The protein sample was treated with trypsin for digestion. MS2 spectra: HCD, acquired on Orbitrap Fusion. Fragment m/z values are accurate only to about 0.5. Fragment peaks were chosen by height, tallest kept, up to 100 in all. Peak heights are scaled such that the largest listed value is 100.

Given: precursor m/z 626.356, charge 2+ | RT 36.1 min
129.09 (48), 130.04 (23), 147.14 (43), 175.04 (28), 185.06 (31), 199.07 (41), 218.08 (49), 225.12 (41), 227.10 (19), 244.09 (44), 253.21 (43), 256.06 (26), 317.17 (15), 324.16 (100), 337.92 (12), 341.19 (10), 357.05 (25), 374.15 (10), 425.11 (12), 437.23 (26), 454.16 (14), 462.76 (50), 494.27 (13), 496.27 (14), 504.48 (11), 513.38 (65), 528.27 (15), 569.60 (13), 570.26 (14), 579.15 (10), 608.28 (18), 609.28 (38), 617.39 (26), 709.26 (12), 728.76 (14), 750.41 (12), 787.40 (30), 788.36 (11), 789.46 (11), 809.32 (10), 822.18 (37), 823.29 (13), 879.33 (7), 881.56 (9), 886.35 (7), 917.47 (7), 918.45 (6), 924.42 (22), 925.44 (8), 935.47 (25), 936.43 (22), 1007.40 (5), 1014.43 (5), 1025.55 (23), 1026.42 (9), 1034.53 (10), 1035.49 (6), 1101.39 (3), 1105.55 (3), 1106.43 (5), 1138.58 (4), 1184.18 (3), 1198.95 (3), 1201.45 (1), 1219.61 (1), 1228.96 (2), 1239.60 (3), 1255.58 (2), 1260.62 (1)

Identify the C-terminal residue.
Lysine, symbol K.

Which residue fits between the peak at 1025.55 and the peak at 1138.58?
The residue mass of leucine or isoleucine (L/I) is 113.08, which matches the gap of 113.03.

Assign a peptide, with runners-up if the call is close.
LLTHNENLVAK
Chance of being right: 99%

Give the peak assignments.
y1 147.14, y2 218.08, y3 317.17, y7 787.40, y8 924.42, y8++ 462.76, y9 1025.55, y9++ 513.38, y10 1138.58, y10++ 570.26, b2 227.10, b5 579.15, b8 935.47, b9 1034.53, b10 1105.55, y1-H2O 129.09, y9-H2O 1007.40, b8-H2O 917.47, a2 199.07, a4 437.23, precursor-H2O++ 617.39, y7 iso1 788.36, y8 iso1 925.44, y9 iso1 1026.42, b9 iso1 1035.49